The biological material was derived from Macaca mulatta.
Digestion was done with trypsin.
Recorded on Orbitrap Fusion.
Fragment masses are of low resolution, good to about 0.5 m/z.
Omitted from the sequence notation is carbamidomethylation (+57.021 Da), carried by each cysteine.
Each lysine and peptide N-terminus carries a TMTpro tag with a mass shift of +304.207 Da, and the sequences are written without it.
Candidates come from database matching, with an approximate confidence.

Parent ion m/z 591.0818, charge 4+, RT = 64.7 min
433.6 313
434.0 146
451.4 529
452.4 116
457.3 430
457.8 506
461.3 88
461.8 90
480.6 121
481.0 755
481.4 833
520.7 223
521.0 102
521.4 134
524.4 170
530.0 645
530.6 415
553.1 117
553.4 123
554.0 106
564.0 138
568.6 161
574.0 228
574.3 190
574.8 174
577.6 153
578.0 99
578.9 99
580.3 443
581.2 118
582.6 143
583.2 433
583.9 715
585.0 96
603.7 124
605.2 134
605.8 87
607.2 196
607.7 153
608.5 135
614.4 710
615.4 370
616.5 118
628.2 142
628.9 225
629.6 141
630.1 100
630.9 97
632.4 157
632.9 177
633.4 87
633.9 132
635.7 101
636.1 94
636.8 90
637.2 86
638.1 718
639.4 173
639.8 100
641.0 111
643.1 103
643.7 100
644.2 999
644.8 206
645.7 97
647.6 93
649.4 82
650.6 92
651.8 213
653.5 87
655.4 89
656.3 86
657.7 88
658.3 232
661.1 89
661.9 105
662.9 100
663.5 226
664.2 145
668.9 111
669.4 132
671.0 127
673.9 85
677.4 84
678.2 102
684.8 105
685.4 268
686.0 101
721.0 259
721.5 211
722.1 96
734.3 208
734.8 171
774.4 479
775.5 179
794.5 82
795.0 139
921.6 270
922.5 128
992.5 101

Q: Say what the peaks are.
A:
y1	451.4
y2	614.4
y3	774.4
y5	992.5
b5(3+)	433.6
b6(2+)	685.4
b6(3+)	457.3
b7(2+)	721.0
b7(3+)	481.0
b8(2+)	794.5
b8(3+)	530.0
y9(3+) or b9(3+)	583.2
y3 isotope	775.5

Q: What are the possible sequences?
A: FYKHNAAFCYK [almost certain, 99%]

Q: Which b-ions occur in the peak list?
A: b5, b6, b7 and b8.

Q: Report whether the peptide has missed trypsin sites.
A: Missed cleavage count: 1; located after K3.

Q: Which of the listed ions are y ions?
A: y1, y2, y3 and y5.

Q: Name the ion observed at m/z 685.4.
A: m/z 685.4 represents b6(2+), namely the first 6 residues (FYKHNA), charge 2+.